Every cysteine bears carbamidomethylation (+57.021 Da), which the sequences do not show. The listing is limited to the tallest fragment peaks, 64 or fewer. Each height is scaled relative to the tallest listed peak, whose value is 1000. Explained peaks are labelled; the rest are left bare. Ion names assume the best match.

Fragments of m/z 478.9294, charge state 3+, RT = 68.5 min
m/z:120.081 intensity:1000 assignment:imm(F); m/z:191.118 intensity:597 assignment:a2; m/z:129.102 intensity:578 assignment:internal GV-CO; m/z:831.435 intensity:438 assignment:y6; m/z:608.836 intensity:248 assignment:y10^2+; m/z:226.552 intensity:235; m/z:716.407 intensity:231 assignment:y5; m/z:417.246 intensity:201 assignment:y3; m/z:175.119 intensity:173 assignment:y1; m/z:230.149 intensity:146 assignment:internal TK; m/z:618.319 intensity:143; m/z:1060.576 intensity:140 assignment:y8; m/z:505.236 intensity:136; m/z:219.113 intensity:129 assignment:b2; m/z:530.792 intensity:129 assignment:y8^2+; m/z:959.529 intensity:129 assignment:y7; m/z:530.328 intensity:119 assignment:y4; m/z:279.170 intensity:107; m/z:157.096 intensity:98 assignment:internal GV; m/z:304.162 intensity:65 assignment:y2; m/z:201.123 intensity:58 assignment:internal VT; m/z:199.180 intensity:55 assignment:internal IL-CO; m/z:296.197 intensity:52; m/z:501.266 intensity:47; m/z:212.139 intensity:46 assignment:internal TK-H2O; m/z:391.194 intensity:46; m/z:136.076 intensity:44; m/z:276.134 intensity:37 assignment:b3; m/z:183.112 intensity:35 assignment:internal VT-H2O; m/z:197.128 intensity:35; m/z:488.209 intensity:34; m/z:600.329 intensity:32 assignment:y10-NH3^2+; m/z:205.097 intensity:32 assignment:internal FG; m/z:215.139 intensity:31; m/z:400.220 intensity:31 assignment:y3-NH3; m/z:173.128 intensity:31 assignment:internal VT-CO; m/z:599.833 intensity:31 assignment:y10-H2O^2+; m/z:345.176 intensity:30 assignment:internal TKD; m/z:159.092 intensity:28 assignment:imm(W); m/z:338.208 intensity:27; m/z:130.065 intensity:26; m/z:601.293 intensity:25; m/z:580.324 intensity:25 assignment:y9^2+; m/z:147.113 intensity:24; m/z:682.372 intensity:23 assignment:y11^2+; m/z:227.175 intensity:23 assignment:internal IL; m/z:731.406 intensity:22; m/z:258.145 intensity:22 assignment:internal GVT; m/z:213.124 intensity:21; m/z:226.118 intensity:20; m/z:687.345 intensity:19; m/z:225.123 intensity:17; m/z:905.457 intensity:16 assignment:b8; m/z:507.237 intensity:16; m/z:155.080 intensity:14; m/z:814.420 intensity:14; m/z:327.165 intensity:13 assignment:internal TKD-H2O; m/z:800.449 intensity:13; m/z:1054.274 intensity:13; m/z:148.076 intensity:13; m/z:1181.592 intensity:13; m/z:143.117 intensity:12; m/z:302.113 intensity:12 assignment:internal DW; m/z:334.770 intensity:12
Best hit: AFGVTKDWILER (confident, 99%)
Chemical formula: C67H103N17O18
Monoisotopic mass: 1433.7667 Da
Explained intensity: 80%
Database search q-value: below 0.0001
Source protein: Acetyl-CoA acetyltransferase (Ferpe_0219, H9UA27)
Organism: Fervidobacterium pennivorans
Residues the ladder does not order: none

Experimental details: This one is from Fervidobacterium pennivorans DSM 9078. The sample: strain: DSM 9078; genome: CP003260. Proteolysis was carried out with trypsin. For these measurements the instrument was Orbitrap Exploris 480.